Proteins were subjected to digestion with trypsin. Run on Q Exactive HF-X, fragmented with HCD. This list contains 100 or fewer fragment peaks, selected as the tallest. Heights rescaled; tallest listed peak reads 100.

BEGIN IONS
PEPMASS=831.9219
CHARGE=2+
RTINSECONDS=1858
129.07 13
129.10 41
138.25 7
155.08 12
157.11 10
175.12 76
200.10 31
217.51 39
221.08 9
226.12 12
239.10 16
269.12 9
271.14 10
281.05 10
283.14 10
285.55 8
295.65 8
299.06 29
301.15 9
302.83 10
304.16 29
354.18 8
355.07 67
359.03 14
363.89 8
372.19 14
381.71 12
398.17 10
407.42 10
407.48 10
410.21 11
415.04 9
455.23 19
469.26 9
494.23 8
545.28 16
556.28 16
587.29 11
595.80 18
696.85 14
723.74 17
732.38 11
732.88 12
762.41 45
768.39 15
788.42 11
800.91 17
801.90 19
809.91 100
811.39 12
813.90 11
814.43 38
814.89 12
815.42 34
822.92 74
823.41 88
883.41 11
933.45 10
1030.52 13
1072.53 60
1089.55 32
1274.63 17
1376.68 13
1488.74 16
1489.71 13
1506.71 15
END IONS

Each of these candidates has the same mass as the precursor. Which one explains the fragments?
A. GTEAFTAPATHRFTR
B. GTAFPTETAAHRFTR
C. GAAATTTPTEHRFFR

Which one? C, GAAATTTPTEHRFFR. Count of matched b and y ions: 2 for A, 2 for B and 13 for C.

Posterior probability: 99%
Fragment matches: 823.41 -> parent-NH3^2+, 175.12 -> y1, 822.92 -> parent-H2O^2+, 1072.53 -> y8-NH3, 762.41 -> y5, 1089.55 -> y8, 200.10 -> b3, 455.23 -> b6-H2O, 595.80 -> y9^2+, 1274.63 -> y10-NH3, 556.28 -> b7-H2O, 545.28 -> y8^2+, 1488.74 -> b14, 696.85 -> y11^2+, 372.19 -> b5, 129.07 -> b2, 732.88 -> y12^2+ 13C, 732.38 -> y12^2+, 587.29 -> y9-NH3^2+, 883.41 -> b10-H2O, 157.11 -> y1-H2O, 271.14 -> b4, 469.26 -> y3, 354.18 -> b5-H2O